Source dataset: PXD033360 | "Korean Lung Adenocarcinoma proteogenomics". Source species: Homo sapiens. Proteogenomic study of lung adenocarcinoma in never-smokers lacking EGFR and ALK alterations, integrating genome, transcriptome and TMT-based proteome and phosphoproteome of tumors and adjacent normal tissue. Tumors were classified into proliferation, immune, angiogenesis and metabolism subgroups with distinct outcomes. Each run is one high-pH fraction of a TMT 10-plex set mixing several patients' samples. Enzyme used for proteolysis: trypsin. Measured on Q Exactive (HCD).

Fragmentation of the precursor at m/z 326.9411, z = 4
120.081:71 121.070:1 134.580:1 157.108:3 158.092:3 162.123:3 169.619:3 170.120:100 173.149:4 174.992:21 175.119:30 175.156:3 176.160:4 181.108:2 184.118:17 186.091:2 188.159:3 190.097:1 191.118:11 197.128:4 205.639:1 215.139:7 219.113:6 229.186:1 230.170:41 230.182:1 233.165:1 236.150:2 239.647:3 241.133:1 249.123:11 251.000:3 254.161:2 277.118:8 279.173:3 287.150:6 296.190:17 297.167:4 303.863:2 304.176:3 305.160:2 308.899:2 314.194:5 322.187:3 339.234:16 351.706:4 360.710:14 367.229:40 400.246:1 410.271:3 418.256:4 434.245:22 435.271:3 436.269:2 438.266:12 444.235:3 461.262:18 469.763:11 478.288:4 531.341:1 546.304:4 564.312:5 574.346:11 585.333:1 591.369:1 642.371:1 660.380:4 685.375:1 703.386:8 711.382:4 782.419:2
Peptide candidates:
  [+229.1629]-HAFEIFRR [very strong, 99%]
Mods: a TMT 6/10/11-plex tag on the N-terminus | Formula: C58[13C]4H94N17[15N]O13 | Monoisotopic mass: 1303.7352 Da | Error: +0.0 ppm | Cleavages seen: 6 of 7 | Taxon: Homo sapiens | Measured neutral mass: 1303.735 Da
What each peak is: 175.119: y1; 478.288: y3; 239.647: y3++; 591.369: y4; 296.190: y4++; 360.710: y5++; 434.245: y6++; 469.763: y7++; 367.229: b1; 184.118: b1++; 438.266: b2; 585.333: b3; 157.108: y1-H2O; 158.092: y1-NH3; 314.194: y2-NH3; 461.262: y3-NH3; 574.346: y4-NH3; 703.386: y5-NH3; 351.706: y5-H2O++; 339.234: a1; 410.271: a2; 191.118: internal AF-CO; 219.113: internal AF; 249.123: internal FE-CO; 277.118: internal FE; 304.176: internal FR; 546.304: internal EIFR; 120.081: F immonium; 230.170: whole tag